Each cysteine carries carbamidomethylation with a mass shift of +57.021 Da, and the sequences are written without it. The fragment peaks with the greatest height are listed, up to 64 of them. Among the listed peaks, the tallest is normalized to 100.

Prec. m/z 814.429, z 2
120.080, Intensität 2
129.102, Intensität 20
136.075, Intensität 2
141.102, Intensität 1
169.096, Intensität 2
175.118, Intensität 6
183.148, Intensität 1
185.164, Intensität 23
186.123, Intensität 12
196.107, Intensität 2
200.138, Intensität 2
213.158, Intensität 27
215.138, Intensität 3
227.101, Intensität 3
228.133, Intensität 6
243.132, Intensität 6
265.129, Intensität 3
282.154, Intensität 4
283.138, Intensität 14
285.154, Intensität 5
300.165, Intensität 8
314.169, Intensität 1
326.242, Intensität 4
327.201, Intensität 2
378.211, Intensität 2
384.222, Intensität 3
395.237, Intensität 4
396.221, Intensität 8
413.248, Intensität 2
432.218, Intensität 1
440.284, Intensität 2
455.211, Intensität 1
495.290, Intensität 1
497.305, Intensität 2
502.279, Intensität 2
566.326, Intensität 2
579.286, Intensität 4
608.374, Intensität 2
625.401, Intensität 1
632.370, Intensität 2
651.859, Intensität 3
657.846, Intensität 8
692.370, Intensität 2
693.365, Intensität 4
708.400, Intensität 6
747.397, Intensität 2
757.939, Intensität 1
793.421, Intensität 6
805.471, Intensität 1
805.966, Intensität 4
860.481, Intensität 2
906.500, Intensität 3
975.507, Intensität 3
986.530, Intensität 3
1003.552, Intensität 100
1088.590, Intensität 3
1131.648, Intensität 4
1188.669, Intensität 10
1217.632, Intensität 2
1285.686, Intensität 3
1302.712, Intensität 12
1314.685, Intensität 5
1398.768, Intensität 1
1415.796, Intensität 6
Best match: LEAPELDLDSELRK
Probability: 90%
Alternatives: nothing close
Calculated mass: 1626.8465 Da | Matched intensity: 16% | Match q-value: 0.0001 | Measured neutral mass: 1626.843 Da | Residues whose order the peaks leave open: L1-E2, S10-K14
Annotated peaks:
120.080, Intensität 2 (unknown)
129.102, Intensität 20 (y1-H2O)
136.075, Intensität 2 (unknown)
141.102, Intensität 1 (unknown)
169.096, Intensität 2 (unknown)
175.118, Intensität 6 (unknown)
183.148, Intensität 1 (unknown)
185.164, Intensität 23 (unknown)
186.123, Intensität 12 (unknown)
196.107, Intensität 2 (unknown)
200.138, Intensität 2 (unknown)
213.158, Intensität 27 (unknown)
215.138, Intensität 3 (a2)
227.101, Intensität 3 (unknown)
228.133, Intensität 6 (unknown)
243.132, Intensität 6 (b2)
265.129, Intensität 3 (unknown)
282.154, Intensität 4 (unknown)
283.138, Intensität 14 (unknown)
285.154, Intensität 5 (unknown)
300.165, Intensität 8 (unknown)
314.169, Intensität 1 (b3)
326.242, Intensität 4 (unknown)
327.201, Intensität 2 (unknown)
378.211, Intensität 2 (unknown)
384.222, Intensität 3 (unknown)
395.237, Intensität 4 (unknown)
396.221, Intensität 8 (unknown)
413.248, Intensität 2 (unknown)
432.218, Intensität 1 (unknown)
440.284, Intensität 2 (unknown)
455.211, Intensität 1 (unknown)
495.290, Intensität 1 (unknown)
497.305, Intensität 2 (unknown)
502.279, Intensität 2 (unknown)
566.326, Intensität 2 (unknown)
579.286, Intensität 4 (unknown)
608.374, Intensität 2 (unknown)
625.401, Intensität 1 (unknown)
632.370, Intensität 2 (y5)
651.859, Intensität 3 (unknown)
657.846, Intensität 8 (y11 2+)
692.370, Intensität 2 (unknown)
693.365, Intensität 4 (y12 2+)
708.400, Intensität 6 (unknown)
747.397, Intensität 2 (y6)
757.939, Intensität 1 (unknown)
793.421, Intensität 6 (unknown)
805.471, Intensität 1 (unknown)
805.966, Intensität 4 (unknown)
860.481, Intensität 2 (y7)
906.500, Intensität 3 (unknown)
975.507, Intensität 3 (y8)
986.530, Intensität 3 (unknown)
1003.552, Intensität 100 (unknown)
1088.590, Intensität 3 (y9)
1131.648, Intensität 4 (unknown)
1188.669, Intensität 10 (unknown)
1217.632, Intensität 2 (y10)
1285.686, Intensität 3 (unknown)
1302.712, Intensität 12 (unknown)
1314.685, Intensität 5 (y11)
1398.768, Intensität 1 (unknown)
1415.796, Intensität 6 (unknown)
Likely also present: LVINGKPITIFQER/2 at m/z 814.48, with 175.118 y1; 213.158 b2; 326.242 b3; 432.218 y3; 440.284 b4; 497.305 b5; 579.286 y4; 625.401 b6; 692.370 y5; 793.421 y6; 906.500 y7; 1003.552 y8; 1131.648 y9; 1188.669 y10; 1302.712 y11; 1415.796 y12

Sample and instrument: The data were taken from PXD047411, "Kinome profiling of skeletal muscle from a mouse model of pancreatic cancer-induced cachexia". Species: Mus musculus. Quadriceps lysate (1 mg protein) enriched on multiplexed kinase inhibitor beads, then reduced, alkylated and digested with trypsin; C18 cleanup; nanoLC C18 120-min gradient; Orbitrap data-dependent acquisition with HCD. Conditions of this sample: strain: C57BL/6J; material: quadriceps muscle; extract: multiplexed kinase inhibitor bead enrichment. Cleavage enzyme: trypsin. Fragmentation: HCD; instrument: Q Exactive HF.